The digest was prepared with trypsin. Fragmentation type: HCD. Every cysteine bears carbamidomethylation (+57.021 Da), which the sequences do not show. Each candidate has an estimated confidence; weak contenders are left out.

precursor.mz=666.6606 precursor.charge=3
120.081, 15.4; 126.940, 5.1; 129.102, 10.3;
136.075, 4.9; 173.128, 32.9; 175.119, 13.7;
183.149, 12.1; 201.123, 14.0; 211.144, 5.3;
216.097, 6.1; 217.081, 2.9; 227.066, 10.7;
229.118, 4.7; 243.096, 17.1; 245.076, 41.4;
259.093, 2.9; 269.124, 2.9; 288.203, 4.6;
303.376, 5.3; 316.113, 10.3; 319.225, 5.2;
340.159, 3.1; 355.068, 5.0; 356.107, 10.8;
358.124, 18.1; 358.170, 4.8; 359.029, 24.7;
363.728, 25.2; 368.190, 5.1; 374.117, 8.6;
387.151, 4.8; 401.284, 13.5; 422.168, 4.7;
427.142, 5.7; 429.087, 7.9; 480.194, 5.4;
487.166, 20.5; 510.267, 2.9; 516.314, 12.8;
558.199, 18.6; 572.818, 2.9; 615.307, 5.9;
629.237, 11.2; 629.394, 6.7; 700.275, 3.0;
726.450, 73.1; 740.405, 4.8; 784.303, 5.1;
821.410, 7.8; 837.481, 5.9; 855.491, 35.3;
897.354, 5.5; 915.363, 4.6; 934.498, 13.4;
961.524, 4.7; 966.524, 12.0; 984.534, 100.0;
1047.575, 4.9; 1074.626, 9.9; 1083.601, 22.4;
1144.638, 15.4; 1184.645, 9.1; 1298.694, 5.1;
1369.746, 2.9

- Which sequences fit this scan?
  [+42.0106]-AEDEAAANTVEEPLDLIR
Probability: 0.99

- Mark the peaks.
  m/z 173.128: int(TV-CO)
m/z 175.119: y1
m/z 183.149: int(PL-CO)
m/z 201.123: int(TV)
m/z 211.144: int(PL)
m/z 216.097: int(NT)
m/z 217.081: int(ED-CO)
m/z 227.066: int(ED-H2O)
m/z 229.118: int(VE)
m/z 243.096: b2
m/z 245.076: int(ED)
m/z 259.093: int(EE)
m/z 288.203: y2
m/z 316.113: int(DEA)
m/z 356.107: int(EDE-H2O)
m/z 358.124: b3
m/z 358.170: int(AANT)
m/z 363.728: y6^2+
m/z 374.117: int(EDE)
m/z 387.151: int(DEAA)
m/z 401.284: y3
m/z 487.166: b4
m/z 516.314: y4
m/z 558.199: b5
m/z 629.237: b6
m/z 629.394: y5
m/z 700.275: b7
m/z 726.450: y6
m/z 837.481: y7-H2O
m/z 855.491: y7
m/z 897.354: b9-H2O
m/z 915.363: b9
m/z 966.524: y8-H2O
m/z 984.534: y8
m/z 1083.601: y9
m/z 1184.645: y10
m/z 1298.694: y11
m/z 1369.746: y12
Likely co-fragmented peptide: AGGSASALLQPLLDNQIGFK, charge 3, m/z 667.37; its peaks: b8 615.307, y7 821.410, y8 934.498, y9 1047.575, y10 1144.638